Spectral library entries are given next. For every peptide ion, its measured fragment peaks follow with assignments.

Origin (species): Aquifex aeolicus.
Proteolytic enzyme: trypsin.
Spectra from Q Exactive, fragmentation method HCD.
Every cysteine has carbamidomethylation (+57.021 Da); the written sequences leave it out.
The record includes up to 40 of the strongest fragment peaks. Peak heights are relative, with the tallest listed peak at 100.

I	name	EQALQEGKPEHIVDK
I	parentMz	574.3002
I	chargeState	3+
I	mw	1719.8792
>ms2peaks
157.134;20.4 <AL-CO internal>
185.129;10.6 <AL internal>
186.087;12.7
186.123;20.9 <GK internal>
195.076;10.8
212.103;20.4
223.071;9.3
240.098;100.0 <b2-H2O>
241.082;10.5 <b2-NH3>
242.150;13.5 <LQ internal>
258.109;30.9 <b2>
262.139;27.9 <y2>
283.140;8.7
285.156;9.8
311.135;90.9 <b3-H2O>
313.188;10.9 <QAL internal>
361.212;19.5 <y3>
396.225;10.4
419.228;18.1 <y7 2+>
424.218;11.4 <b4-H2O>
474.292;8.6 <y4>
511.783;14.3 <y9 2+>
557.251;11.3
558.775;7.8
562.954;13.7
566.264;9.1
567.301;22.4 <y10-H2O 2+>
576.309;31.8 <y10 2+>
611.354;11.7 <y5>
631.331;34.5 <y11-H2O 2+>
631.826;69.1 <y11-NH3 2+>
640.338;37.1 <y11 2+>
691.342;9.7 <PEHIVD internal>
696.878;40.5 <y12 2+>
732.396;54.2 <y13 2+>
788.409;8.4
837.447;94.9 <y7>
1001.505;9.1
1022.572;17.1 <y9>
1151.607;12.5 <y10>
Reliability: 0.99

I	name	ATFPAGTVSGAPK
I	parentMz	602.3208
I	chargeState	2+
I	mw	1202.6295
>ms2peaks
155.082;10.4 <b2-H2O>
169.097;9.4 <PA internal>
173.092;9.9 <b2>
175.119;8.9
185.166;9.0
199.180;12.4
213.160;6.4
221.128;9.1
223.156;25.6
226.119;5.7 <PAG internal>
226.156;5.6 <y2-H2O>
227.176;11.3
229.118;6.1
243.134;7.5
244.166;20.4 <y2>
251.150;9.1
258.145;11.4 <GTV internal>
259.093;5.9
302.150;21.2 <b3-H2O>
319.162;7.9
327.166;7.1 <PAGT internal>
345.145;14.8
358.162;5.6
362.180;5.3
432.248;5.3
433.740;7.7 <y10-H2O 2+>
442.745;96.9 <y10 2+>
459.257;8.2 <y5>
516.281;18.3 <y11 2+>
558.325;7.5 <y6>
623.316;14.6
641.327;9.9
701.417;7.0
716.392;37.7 <y8>
787.430;37.7 <y9>
884.482;100.0 <y10>
951.484;11.9
1031.557;11.2 <y11>
1064.564;6.9
1065.568;10.0
Reliability: 0.99